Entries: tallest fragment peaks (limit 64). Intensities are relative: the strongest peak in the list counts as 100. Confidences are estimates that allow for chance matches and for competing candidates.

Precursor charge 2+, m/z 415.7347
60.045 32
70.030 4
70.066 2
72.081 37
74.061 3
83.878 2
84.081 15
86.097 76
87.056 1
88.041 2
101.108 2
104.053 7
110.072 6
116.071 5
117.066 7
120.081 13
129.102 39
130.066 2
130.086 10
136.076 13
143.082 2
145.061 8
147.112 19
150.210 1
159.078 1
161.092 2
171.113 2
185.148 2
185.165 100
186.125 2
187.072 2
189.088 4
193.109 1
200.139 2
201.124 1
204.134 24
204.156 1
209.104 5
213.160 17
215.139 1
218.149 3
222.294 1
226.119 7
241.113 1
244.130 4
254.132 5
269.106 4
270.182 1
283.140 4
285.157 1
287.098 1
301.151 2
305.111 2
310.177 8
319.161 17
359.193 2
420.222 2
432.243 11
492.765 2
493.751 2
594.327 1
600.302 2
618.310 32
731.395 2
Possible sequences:
- VIGELN(deam)GK (0.99)
Modifications: deamidation on N6 | Chemical formula: C36H63N9O13 | Mass error: +0.4 ppm | Organism: Psylliodes chrysocephalus | Order not shown by the fragments: none
Fragment matches: y1+ at 147.112; y2+ at 204.134; y3+ at 319.161; y4+ at 432.243; y6+ at 618.310; y7+ at 731.395; b2+ at 213.160; b3+ at 270.182; y1-H2O+ at 129.102; y1-NH3+ at 130.086; y2-H2O+ at 186.125; y3-H2O+ at 301.151; y6-H2O+ at 600.302; a2+ at 185.165; int GE-CO at 159.078; int IG at 171.113; int GE at 187.072; immonium V at 72.081; immonium K-NH3 at 84.081; immonium L/I at 86.097; immonium K at 101.108

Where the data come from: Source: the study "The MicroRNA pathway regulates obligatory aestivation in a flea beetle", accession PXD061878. Taxonomy: Psylliodes chrysocephalus. Conditions of this sample: material: whole body, adult females (pool of 4). Proteins were proteolysed with trypsin. Fragmentation was carried out by HCD, with Q Exactive as the instrument.